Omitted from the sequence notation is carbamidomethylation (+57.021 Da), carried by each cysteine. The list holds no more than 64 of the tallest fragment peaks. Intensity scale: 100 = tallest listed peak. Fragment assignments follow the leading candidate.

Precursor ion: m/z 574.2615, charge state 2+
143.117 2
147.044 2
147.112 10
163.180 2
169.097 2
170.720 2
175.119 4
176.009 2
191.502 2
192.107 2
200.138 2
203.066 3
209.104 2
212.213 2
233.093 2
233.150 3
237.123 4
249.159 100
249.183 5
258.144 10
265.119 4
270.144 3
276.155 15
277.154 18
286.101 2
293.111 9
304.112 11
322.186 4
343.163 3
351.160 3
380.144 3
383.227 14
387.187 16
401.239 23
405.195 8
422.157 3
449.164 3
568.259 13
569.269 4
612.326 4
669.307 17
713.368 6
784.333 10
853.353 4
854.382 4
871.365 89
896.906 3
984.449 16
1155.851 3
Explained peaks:
147.112,y1
276.155,y2
405.195,y3
568.259,y4
669.307,y5
784.333,y6
871.365,y7
984.449,y8
277.154,b2
258.144,y2-18
387.187,y3-18
853.353,y7-18
249.159,a2
203.066,internal-SD
237.123,internal-TY-28
265.119,internal-TY
286.101,internal-SDT-18
293.111,internal-YE
304.112,internal-SDT
380.144,internal-DTY
422.157,internal-YEE
Proposed sequence: YLSDTYEEK 0.99
Modified residues: none
Elemental formula: C51H74N10O20
Theoretical neutral mass: 1146.5081 Da
Mass error: +0.3 ppm
Explained intensity: 77%
Measured neutral mass: 1146.508 Da

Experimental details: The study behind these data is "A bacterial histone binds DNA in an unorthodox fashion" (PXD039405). Recorded for this sample: organism: Bdellovibrio bacteriovorus; material: cells; extract: whole cell extract; method: Q Exactive, HCD, 120 min gradient. Protease used: trypsin. The technique used to fragment the peptides was HCD.